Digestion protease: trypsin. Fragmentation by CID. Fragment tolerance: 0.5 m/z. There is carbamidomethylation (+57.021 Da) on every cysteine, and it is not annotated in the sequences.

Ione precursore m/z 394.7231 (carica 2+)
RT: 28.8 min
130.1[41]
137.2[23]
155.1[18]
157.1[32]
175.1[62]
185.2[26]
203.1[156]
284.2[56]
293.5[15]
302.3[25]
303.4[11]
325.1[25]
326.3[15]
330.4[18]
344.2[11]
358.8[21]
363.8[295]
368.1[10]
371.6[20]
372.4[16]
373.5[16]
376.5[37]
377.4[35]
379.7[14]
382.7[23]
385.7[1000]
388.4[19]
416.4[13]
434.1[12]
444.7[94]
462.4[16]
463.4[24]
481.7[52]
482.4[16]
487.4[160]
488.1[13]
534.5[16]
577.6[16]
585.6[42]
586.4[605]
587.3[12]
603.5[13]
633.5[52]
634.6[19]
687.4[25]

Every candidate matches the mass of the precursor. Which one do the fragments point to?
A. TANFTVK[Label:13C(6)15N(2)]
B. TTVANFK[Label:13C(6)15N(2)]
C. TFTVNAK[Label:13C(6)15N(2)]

TTVANFK[Label:13C(6)15N(2)], labeled B.

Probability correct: 0.99
Annotated peaks: {"385.7": "p-H2O²⁺", "586.4": "y5", "487.4": "y4 or b5", "203.1": "b2", "185.2": "b2-H2O", "687.4": "y6", "137.2": "y1-H2O", "587.3": "y5 13C"}